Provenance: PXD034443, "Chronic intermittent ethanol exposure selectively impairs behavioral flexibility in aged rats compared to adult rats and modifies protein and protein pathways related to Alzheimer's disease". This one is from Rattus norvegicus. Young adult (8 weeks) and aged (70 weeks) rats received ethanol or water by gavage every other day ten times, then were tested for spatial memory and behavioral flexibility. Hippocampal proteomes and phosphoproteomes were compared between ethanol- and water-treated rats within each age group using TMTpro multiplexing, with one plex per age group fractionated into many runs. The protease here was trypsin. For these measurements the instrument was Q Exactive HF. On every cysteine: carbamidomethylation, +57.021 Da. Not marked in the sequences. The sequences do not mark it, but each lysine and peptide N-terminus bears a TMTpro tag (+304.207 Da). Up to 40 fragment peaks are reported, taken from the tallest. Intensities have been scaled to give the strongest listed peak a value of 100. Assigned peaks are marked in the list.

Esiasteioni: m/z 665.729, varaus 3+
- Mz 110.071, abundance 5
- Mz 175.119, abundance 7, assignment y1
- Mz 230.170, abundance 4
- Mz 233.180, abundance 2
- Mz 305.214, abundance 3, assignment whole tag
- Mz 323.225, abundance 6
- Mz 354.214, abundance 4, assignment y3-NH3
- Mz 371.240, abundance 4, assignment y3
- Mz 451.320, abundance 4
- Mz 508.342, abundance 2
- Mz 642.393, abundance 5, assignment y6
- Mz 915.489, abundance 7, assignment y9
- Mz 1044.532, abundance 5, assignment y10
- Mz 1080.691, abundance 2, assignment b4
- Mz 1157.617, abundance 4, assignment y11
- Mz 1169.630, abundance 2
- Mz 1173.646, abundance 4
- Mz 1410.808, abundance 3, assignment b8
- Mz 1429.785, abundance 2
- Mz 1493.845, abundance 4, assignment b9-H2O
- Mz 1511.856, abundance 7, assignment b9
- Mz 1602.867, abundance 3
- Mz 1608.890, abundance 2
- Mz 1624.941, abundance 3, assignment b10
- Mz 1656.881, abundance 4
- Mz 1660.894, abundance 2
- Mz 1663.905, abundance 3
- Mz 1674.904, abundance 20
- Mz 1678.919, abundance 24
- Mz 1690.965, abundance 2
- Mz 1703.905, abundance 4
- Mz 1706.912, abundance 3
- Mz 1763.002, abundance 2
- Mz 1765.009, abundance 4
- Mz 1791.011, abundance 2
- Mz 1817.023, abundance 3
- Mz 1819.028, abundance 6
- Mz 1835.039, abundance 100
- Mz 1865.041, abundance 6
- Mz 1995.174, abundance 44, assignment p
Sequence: TKIESGEGTIPVR, probability 99%
Explained intensity: 31% | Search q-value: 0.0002 | Protein: Double-stranded RNA-specific editase 1 (Adarb1, P51400) | Position in protein: 492-504 | Protein's organism: Rattus norvegicus | Precursor neutral mass: 1994.165 Da | Residues the ladder does not order: T1-K2, S5-E7, P11-V12